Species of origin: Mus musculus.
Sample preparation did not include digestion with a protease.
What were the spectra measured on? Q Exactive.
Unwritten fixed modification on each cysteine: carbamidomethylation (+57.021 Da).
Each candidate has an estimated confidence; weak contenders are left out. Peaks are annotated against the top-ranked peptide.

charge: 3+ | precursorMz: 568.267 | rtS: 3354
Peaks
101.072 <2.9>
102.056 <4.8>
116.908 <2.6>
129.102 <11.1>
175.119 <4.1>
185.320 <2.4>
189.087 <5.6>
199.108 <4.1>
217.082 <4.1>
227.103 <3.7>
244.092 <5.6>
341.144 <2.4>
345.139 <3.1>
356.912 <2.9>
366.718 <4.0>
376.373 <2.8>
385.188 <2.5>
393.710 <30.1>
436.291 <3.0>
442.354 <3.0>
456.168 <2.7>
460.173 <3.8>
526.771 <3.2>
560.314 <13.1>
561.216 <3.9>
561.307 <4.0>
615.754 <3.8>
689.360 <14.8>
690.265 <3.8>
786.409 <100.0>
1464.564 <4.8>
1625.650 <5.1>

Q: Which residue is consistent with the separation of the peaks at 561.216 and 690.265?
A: Taking the difference yields 129.049, in agreement with glutamate (E), residue mass 129.043.

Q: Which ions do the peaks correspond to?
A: 101.072 = Q immonium, 102.056 = E immonium, 175.119 = y1, 189.087 = a2, 199.108 = internal PE-CO, 217.082 = b2, 227.103 = internal PE, 244.092 = internal QD, 341.144 = internal PEN, 345.139 = b3, 393.710 = y7++, 460.173 = b4, 560.314 = y5, 561.216 = b5, 689.360 = y6, 690.265 = b6, 786.409 = y7

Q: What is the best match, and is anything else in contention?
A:
* SEQDTENIPENSLAR - near certain, 99%

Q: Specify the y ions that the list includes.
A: y1, y5, y6 and y7.

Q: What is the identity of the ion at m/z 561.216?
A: For m/z 561.216, the assignment is b5: the first 5 residues (SEQDT), charge 1+.

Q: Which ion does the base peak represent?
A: m/z 786.409 is due to y7, that is, the last 7 residues (PENSLAR), charge 1+.